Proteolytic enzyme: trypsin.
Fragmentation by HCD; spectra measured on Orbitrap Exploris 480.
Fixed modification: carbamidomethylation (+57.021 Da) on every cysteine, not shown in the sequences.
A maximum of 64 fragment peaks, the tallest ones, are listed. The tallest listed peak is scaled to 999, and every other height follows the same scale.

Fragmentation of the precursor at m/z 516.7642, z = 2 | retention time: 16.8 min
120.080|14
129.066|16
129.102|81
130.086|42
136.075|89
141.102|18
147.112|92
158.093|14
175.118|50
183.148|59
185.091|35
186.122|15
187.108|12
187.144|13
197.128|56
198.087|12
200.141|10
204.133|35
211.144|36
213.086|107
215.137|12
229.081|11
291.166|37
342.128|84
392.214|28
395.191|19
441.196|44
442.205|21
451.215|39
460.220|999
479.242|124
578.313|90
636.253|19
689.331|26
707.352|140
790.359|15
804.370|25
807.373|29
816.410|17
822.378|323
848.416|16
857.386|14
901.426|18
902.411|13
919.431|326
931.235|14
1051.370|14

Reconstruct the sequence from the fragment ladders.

From precursor m/z 516.7642 and charge 2+, the neutral mass comes to 1031.514 Da.

y ladder as read from the C-terminus, with water plus a proton (19.018) as the base:
y1 147.112: +128.094 = K
y2 204.133: +57.021 = G
y3 291.166: +87.033 = S
y4 392.214: +101.048 = T
y5 479.242: +87.028 = S
y6 578.313: +99.071 = V
y7 707.352: +129.039 = E
y8 822.378: +115.026 = D
y9 919.431: +97.053 = P
Delta (MH+ - last y): 113.09 = L/I

This spectrum was matched to IPDEVSTSGK, which has a computed mass of 1031.514 Da. Telling L from I takes more than these masses.

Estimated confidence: 99%
Peak identities: 147.11: y1+, 204.13: y2+, 291.17: y3+, 392.21: y4+, 479.24: y5+, 578.31: y6+, 707.35: y7+, 822.38: y8+, 919.43: y9+, 460.22: y9++, 211.14: b2+, 129.10: y1-H2O+, 130.09: y1-NH3+, 186.12: y2-H2O+, 187.11: y2-NH3+, 804.37: y8-H2O+, 901.43: y9-H2O+, 902.41: y9-NH3+, 451.22: y9-H2O++, 183.15: a2+, 185.09: internal-PD-CO, 213.09: internal-PD, 342.13: internal-PDE, 441.20: internal-PDEV